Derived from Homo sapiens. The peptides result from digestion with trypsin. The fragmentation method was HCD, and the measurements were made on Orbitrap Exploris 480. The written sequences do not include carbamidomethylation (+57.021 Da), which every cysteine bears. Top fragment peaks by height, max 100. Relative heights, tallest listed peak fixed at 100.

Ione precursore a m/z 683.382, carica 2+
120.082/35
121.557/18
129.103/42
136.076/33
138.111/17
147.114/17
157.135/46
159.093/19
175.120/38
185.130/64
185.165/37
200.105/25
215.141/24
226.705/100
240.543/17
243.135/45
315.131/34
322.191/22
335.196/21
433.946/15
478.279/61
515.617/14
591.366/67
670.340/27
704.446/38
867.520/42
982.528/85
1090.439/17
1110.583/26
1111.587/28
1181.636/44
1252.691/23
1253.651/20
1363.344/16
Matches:
1. IAAQDYIIGVFR 99%
Mods: none
Elemental formula: C64H100N16O17
Explained intensity: 60%
Cleavages seen: 10 of 11
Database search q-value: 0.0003
Protein match: Twinkle mtDNA helicase (TWNK, Q96RR1)
Protein's organism: Homo sapiens
Neutral mass: 1364.749 Da
Assigned peaks:
| m/z | ion |
|---|---|
| 120.082 | imm(F) |
| 136.076 | imm(Y) |
| 157.135 | a2+ |
| 175.120 | y1+ |
| 185.130 | b2+ |
| 200.105 | internal AQ |
| 315.131 | internal AQD |
| 322.191 | y2+ |
| 478.279 | y4+ |
| 591.366 | y5+ |
| 704.446 | y6+ |
| 867.520 | y7+ |
| 982.528 | y8+ |
| 1110.583 | y9+ |
| 1111.587 | y9+ 13C |
| 1181.636 | y10+ |
| 1252.691 | y11+ |